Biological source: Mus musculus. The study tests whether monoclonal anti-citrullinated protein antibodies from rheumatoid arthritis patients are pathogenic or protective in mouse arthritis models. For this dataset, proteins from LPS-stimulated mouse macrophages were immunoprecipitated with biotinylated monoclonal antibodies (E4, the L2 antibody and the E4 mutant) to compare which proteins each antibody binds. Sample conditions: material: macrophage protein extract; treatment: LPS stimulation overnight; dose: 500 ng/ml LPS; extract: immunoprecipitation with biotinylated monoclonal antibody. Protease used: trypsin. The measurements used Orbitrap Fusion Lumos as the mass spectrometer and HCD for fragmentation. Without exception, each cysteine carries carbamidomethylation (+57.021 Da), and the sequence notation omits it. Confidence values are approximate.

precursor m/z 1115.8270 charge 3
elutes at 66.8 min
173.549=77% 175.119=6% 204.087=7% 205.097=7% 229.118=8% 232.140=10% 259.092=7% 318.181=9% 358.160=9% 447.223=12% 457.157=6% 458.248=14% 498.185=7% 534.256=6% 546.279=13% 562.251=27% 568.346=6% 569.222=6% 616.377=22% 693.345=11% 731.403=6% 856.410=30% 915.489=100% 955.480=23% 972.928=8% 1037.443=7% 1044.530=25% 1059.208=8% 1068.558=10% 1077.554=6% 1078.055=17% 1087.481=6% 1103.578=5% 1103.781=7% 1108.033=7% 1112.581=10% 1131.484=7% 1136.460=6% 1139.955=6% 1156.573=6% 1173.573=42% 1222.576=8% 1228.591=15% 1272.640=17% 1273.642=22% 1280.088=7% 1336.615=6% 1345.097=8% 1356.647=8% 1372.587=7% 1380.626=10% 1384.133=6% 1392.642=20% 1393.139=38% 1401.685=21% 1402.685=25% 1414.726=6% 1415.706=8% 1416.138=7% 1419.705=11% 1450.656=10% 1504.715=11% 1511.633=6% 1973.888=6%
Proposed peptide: EGEEAAAEAEEKQPEEDFQCIVYFWQGR (very likely)
Molecular formula: C146H209N37O52S | Intensity explained: 18% | Bond coverage: 11 of 27 | Protein: Protein flightless-1 homolog (Flii, Q9JJ28) | Protein's organism: Mus musculus
Explained peaks: 175.119 (y1), 232.140 (y2), 498.185 (b5-H2O), 546.279 (y4), 569.222 (b6-H2O), 693.345 (y5), 856.410 (y6), 955.480 (y7), 1068.558 (y8), 1228.591 (y9), 1280.088 (y20++), 1356.647 (y10), 1372.587 (b13), 1973.888 (y15)